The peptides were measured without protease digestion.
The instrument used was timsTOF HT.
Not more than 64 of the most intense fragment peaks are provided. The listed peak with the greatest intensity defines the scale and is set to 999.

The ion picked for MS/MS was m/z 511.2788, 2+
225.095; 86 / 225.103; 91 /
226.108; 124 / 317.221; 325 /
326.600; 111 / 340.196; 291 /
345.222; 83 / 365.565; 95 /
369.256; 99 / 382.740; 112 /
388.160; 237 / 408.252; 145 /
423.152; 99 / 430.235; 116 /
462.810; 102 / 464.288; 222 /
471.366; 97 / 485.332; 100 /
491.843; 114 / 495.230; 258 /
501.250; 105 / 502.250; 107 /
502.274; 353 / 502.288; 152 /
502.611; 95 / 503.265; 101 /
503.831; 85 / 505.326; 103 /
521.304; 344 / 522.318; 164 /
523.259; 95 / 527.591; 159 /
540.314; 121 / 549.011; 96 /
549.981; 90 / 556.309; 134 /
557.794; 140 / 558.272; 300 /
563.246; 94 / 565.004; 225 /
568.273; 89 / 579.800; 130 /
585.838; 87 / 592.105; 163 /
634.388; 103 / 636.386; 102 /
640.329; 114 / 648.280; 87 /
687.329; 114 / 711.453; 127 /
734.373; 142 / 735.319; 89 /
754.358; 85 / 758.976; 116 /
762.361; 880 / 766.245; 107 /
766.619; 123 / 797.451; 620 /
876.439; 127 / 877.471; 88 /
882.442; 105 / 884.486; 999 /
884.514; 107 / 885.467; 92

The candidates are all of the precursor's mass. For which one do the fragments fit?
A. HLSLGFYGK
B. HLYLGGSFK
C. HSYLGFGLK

Candidate C. The b and y ion matches total 1 for A, 1 for B and 11 for C.

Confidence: near certain
Peak labels: 317.221 = y3 +GLK, 464.288 = y4 +F, 521.304 = y5 +G, 634.388 = y6 +L, 797.451 = y7 +Y, 884.486 = y8 +S, 225.095 = b2 +HS, 388.160 = b3 +Y, 501.250 = b4 +L, 558.272 = b5 +G, 762.361 = b7 +FG, 687.329 = b6-H2O, 502.274 = p-H2O^2